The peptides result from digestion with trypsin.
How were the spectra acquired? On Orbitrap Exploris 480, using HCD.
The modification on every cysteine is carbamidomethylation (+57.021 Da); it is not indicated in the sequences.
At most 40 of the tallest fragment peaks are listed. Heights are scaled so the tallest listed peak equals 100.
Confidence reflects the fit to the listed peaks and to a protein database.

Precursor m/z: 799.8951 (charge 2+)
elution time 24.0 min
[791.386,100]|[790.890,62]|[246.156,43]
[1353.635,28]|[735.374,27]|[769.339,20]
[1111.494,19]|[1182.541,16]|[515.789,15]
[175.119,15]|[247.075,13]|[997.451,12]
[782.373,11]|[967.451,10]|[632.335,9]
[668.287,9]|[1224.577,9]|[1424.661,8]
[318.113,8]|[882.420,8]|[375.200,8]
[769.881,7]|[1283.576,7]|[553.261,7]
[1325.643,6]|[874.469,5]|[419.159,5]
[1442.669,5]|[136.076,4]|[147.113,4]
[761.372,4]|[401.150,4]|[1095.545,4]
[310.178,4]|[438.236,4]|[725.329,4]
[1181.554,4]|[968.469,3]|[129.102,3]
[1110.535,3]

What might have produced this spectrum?
EYFERLEKEEAR
Chance of being right: 99%

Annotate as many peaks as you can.
136.076 is immonium Y | 175.119 is y_1 | 246.156 is y_2 | 375.200 is y_3 | 515.789 is y_8^2+ | 632.335 is y_5 | 725.329 is b_5 | 735.374 is y_11^2+ | 761.372 is y_6 | 790.890 is prec-H2O^2+ | 791.386 is prec-NH3^2+ | 874.469 is y_7 | 967.451 is b_7 | 1095.545 is b_8 | 1224.577 is b_9 | 1325.643 is a_10 | 1353.635 is b_10 | 1424.661 is b_11
Likely also present: MDATANDITNDQYK, charge 2, m/z 800.35; its peaks: 147.113 is y_1 | 247.075 is b_2 | 310.178 is y_2 | 318.113 is b_3 | 419.159 is b_4 | 438.236 is y_3 | 553.261 is y_4